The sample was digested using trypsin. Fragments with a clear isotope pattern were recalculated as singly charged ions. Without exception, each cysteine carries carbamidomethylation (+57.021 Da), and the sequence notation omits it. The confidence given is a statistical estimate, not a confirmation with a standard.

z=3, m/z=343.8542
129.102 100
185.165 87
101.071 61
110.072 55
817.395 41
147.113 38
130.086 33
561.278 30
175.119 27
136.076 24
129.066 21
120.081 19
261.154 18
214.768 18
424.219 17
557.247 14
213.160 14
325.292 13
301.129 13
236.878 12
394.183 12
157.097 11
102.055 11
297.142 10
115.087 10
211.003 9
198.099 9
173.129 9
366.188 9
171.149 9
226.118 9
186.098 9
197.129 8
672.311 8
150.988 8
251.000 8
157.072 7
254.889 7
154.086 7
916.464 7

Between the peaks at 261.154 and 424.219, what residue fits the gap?
The spacing comes out at 163.065. That corresponds to tyrosine (Y), residue mass 163.063.

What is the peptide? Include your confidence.
LVGAQHYNK
Estimated confidence: 0.99

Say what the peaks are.
101.07 Q immonium; 110.07 H immonium; 129.07 internal-GA; 129.10 y1-H2O; 130.09 y1-NH3; 136.08 Y immonium; 147.11 y1; 157.10 internal-VG; 185.17 a2; 213.16 b2; 261.15 y2; 301.13 internal-HY; 394.18 internal-GAQH; 424.22 y3; 561.28 y4; 672.31 y5-NH3; 817.40 y7; 916.46 y8

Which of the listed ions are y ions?
y1, y2, y3, y4, y7 and y8.

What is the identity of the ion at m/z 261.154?
The signal at m/z 261.154 corresponds to y2, namely the last 2 residues (NK), charge 1+.

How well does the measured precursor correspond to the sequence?
The calculated m/z equals 343.8541; accordingly, the error equals +0.4 ppm.